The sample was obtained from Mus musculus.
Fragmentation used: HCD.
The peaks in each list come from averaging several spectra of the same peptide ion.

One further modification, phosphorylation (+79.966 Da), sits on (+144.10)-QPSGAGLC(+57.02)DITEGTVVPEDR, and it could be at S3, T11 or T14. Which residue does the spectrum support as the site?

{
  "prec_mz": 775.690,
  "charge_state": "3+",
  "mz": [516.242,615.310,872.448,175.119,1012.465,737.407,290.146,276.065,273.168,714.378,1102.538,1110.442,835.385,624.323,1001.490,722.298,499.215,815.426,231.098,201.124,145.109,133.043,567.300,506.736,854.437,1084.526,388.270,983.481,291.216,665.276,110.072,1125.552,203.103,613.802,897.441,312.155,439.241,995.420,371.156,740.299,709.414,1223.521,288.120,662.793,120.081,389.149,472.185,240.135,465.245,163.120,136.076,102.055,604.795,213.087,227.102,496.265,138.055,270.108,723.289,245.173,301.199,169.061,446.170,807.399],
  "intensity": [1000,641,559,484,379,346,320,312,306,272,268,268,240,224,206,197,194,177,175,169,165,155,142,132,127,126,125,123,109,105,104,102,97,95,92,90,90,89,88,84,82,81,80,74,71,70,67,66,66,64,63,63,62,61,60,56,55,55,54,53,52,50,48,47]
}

(+144.10)-QPS(+79.97)GAGLC(+57.02)DITEGTVVPEDR, modified at S3. When tested against b(7) at 835.385, y(10) at 1102.538 and b(9) at 1110.442, the placement at S3 holds and the placement at T11 does not. The site that agrees with y(8) at 872.448, y(10) at 1102.538 and b(9) at 1110.442 is S3 and not T14.

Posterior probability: 99%
Peaks accounted for: y(1) at 175.119, y(2) at 290.146, y(4) at 516.242, y(5) at 615.310, y(6) at 714.378, y(7) at 815.426, y(8) at 872.448, y(9) at 1001.490, y(10) at 1102.538, b(1) at 273.168, b(5) at 665.276, b(6) at 722.298, b(7) at 835.385, b(8) at 995.420, b(9) at 1110.442, b(10) at 1223.521, y(4)-NH3 at 499.215, y(8)-H2O at 854.437, y(9)-H2O at 983.481, y(10)-H2O at 1084.526, b(3)-H3PO4 at 439.241, b(4)-H3PO4 at 496.265, b(5)-H3PO4 at 567.300, b(6)-H3PO4 at 624.323, b(7)-H3PO4 at 737.407, b(8)-H3PO4 at 897.441, b(9)-H3PO4 at 1012.465, b(10)-H3PO4 at 1125.552, a(1) at 245.173, a(7) at 807.399, internal TV at 201.124, internal TE-CO at 203.103, internal TE-H2O at 213.087, internal PE at 227.102, internal TE at 231.098, internal TEG-H2O at 270.108, internal C(+57.02)D at 276.065, internal TEG at 288.120, internal LC(+57.02)D at 389.149, internal GLC(+57.02)D at 446.170, immonium E at 102.055, immonium C(cam) at 133.043, cleaved tag at 145.109